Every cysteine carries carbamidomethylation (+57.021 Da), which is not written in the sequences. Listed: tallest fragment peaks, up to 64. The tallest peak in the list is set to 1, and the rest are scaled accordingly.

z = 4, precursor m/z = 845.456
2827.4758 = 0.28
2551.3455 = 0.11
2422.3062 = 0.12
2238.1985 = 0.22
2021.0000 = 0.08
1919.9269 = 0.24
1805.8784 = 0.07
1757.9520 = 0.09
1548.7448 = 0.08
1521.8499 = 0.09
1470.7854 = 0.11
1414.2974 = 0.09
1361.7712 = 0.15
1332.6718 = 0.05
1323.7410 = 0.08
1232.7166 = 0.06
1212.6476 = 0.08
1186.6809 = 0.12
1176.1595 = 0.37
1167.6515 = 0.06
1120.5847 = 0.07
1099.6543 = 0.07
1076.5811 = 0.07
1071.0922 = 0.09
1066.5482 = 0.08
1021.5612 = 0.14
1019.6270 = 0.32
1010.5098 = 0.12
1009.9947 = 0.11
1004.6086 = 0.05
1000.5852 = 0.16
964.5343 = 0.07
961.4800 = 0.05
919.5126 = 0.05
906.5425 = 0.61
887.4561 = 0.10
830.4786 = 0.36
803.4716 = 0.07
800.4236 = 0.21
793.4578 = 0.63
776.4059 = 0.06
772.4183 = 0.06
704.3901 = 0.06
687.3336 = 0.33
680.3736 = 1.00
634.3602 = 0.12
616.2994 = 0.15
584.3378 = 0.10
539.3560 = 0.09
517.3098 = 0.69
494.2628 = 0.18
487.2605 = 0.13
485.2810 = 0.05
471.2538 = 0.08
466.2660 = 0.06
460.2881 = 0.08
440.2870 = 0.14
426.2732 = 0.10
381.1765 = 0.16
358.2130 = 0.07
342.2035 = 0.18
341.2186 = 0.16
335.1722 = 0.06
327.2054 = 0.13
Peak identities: 460.2881 = y4, 517.3098 = y5, 680.3736 = y6, 793.4578 = y7, 906.5425 = y8, 1019.6270 = y9, 1361.7712 = y12, 2238.1985 = y21, 2422.3062 = y23, 2551.3455 = y24, 2827.4758 = y26, 1470.7854 = y27(2+), 342.2035 = b3, 327.2054 = NVI internal, 358.2130 = PIF internal, 440.2870 = NVII internal, 471.2538 = KENV internal, 616.2994 = PIFEE internal, 687.3336 = PIFEEA internal
Assignment: DLIPIFEEALSSSTDSALKENVIILYGTLAR (prob. 99%)
Modifications: none | Explained intensity: 53% | Cleavages seen: 13 of 30 | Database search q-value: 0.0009 | Protein's organism: Saccharomyces cerevisiae | Measured neutral mass: 3377.795 Da

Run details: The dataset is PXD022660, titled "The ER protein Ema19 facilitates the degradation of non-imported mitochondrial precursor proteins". Species listed for the study: Chlamydomonas reinhardtii and Saccharomyces cerevisiae. Sample details: material: cell lysate; medium: full medium with 2% glucose; extract: GFP-Trap co-immunoprecipitation, on-bead tryptic digest. The protein sample was treated with trypsin for digestion. For these measurements the instrument was Q Exactive HF. Processing: isotope clusters collapsed and converted to charge 1; other peaks left as measured.